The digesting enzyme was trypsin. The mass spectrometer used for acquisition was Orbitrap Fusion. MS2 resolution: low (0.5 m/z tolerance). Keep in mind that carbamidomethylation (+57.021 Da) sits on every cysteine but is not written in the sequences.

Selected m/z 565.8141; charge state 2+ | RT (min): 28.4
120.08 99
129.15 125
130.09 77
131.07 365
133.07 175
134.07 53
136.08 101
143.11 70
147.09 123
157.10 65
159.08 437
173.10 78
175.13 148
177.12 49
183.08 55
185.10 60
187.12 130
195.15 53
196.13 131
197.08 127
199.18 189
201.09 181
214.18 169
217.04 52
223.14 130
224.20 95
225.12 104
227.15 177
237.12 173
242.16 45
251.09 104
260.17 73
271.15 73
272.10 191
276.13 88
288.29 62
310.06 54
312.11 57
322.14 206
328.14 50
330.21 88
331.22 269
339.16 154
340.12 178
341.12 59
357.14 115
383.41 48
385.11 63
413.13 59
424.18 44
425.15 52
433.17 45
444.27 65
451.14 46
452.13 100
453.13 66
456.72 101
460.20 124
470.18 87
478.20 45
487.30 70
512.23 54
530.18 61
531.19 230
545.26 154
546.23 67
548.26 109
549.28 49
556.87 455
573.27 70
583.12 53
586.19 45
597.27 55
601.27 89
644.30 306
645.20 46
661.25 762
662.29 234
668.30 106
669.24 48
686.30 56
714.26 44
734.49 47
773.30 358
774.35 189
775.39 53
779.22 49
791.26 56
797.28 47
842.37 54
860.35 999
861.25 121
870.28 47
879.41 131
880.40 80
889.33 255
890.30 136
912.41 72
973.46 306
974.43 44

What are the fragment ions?
175.13: y(1), 322.14: y(2), 451.14: y(3), 661.25: y(5), 331.22: y(5)++, 774.35: y(6), 889.33: y(7), 242.16: b(2), 357.14: b(3), 470.18: b(4), 157.10: y(1)-H2O, 433.17: y(3)-H2O, 644.30: y(5)-NH3, 225.12: b(2)-NH3, 339.16: b(3)-H2O, 340.12: b(3)-NH3, 452.13: b(4)-H2O, 791.26: b(7)-H2O, 556.87: precursor-H2O++, 120.08: imm F, 645.20: y(5)-NH3 isotope, 775.39: y(6) isotope, 890.30: y(7) isotope

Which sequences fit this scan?
QLDLPLEFR
Confidence: 99%

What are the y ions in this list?
y1, y2, y3, y5, y6 and y7.